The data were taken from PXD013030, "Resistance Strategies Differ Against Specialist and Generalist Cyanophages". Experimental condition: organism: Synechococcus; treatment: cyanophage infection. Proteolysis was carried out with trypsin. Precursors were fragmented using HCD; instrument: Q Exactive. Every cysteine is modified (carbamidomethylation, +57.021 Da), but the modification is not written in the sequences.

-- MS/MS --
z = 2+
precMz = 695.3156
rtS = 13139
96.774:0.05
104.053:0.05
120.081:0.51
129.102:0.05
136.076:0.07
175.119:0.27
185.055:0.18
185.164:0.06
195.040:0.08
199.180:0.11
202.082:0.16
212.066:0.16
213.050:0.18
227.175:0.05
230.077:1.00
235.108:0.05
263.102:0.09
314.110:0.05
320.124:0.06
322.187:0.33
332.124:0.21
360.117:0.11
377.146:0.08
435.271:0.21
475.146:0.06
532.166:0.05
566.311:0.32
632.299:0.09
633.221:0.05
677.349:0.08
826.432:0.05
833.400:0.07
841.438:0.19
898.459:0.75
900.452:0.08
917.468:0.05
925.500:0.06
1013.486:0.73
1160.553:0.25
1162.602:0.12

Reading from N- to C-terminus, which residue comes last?
Arginine, R.

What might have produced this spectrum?
#1 DNFDGFQMLFR: 99%

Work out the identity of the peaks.
230.077: b2, 898.459: y7, 1013.486: y8, 120.081: immonium F, 322.187: y2, 566.311: y4, 175.119: y1, 1160.553: y9, 435.271: y3, 841.438: y6, 213.050: b2-NH3, 202.082: a2, 212.066: b2-H2O, 360.117: b3-NH3, 263.102: int. FD, 677.349: y5-NH3, 377.146: b3, 320.124: int. FDG, 475.146: b4-NH3, 104.053: immonium M, 235.108: int. FD-CO, 532.166: b5-NH3

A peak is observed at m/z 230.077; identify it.
The peak at m/z 230.077 is assigned to b2, which represents the first 2 residues (DN), charge 1+.

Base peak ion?
mz=230.077; ion=b2; description=the first 2 residues (DN), charge 1+

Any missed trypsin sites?
None were missed.

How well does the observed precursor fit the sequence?
Theoretical m/z 695.3164; mass error -1.2 ppm.